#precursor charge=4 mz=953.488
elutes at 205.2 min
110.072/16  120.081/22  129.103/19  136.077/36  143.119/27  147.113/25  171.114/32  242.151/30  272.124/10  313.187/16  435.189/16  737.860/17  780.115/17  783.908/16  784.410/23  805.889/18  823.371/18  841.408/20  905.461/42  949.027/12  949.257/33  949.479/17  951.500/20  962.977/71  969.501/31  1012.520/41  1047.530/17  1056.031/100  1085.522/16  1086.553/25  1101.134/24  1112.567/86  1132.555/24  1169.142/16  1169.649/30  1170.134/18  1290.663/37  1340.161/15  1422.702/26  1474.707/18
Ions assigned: imm. H at 110.072, y1-H2O at 129.103, imm. Y at 136.077, a2 at 143.119, y1 at 147.113, b2 at 171.114, b3 at 242.151, VGD internal at 272.124, b4 at 313.187, YVGD internal at 435.189, y14++ at 783.908, y14++ 13C at 784.410, y17++ at 905.461, b10-H2O at 951.500, y18++ at 962.977, b10 at 969.501, y19++ at 1012.520, y20++ at 1056.031, y21++ at 1112.567, b11 at 1132.555, y25++ at 1290.663, b15 at 1474.707
Proposed sequence: GLAADQTQALYVGDAILSVN(deam)GADLRDATHDEAVQALK
Assignment confidence: probable
Share of listed intensity explained: 67% | Bonds covered: 14 of 36 | From protein: Beta-1-syntrophin (SNTB1, Q13884) | Residues whose order the peaks leave open: G1-L2, D5-L10, G13-A15, G21-D23, L24-L36

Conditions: The biological source of the sample is Homo sapiens. Experimental condition: method: Q Exactive, LC-MS/MS. Proteolytic enzyme: trypsin. Fragment ions were generated by HCD.